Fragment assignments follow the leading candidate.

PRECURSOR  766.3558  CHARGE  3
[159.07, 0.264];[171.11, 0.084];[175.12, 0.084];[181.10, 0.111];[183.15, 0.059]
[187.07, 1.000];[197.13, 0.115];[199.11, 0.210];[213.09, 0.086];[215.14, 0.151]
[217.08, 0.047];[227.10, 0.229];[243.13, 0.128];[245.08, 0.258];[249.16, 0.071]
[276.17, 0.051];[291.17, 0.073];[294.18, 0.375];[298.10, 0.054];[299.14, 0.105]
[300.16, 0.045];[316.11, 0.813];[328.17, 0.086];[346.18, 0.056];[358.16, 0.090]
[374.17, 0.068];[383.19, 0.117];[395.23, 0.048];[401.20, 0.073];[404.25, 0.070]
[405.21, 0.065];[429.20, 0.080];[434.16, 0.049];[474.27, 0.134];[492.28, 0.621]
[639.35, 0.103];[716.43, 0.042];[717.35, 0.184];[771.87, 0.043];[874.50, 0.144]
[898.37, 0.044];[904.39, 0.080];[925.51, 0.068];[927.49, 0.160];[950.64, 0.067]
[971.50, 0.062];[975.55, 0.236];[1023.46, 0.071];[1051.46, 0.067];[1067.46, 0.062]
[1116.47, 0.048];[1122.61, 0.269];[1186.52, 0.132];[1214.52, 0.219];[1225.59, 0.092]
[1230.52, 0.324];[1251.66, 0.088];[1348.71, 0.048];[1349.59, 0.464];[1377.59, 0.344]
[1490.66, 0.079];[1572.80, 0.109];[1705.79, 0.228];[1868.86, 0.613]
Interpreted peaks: 294.18: y2, 395.23: y3, 492.28: y4, 639.35: y5, 971.50: y8, 771.87: y13++, 1705.79: y14, 1868.86: y15, 187.07: b2, 316.11: b3, 429.20: b4, 276.17: y2-H2O, 474.27: y4-H2O, 1225.59: y10-NH3, 298.10: b3-H2O, 1067.46: b18-NH3++, 159.07: a2, 401.20: a4, 171.11: internal PT-CO, 181.10: internal PT-H2O, 199.11: internal PT, 215.14: internal EI-CO, 217.08: internal DE-CO, 243.13: internal EI, 245.08: internal DE, 328.17: internal FPT-H2O, 346.18: internal FPT, 358.16: internal DEI
Interpretation: ADEIYYGNERDFANFPTFK
Match probability: 99%
Molecular formula: C106H145N25O33 | Calculated mass: 2296.0437 Da | Bonds covered: 10 of 18 | Precursor neutral mass: 2296.046 Da | Residues whose order the peaks leave open: A1-D2, G7-D11, F12-N14, F18-K19
Probably mixed in: LAPEFTSAAQIISGK (2+, m/z 766.92): 291.17: y3, 404.25: y4, 716.43: y7, 874.50: y9, 975.55: y10, 1122.61: y11, 1251.66: y12, 1348.71: y13

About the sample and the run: Sample organism: Schistosoma mansoni. Recorded for this sample: material: esophageal fragment; time: adult, 45 days after mouse infection. Enzyme used for proteolysis: trypsin.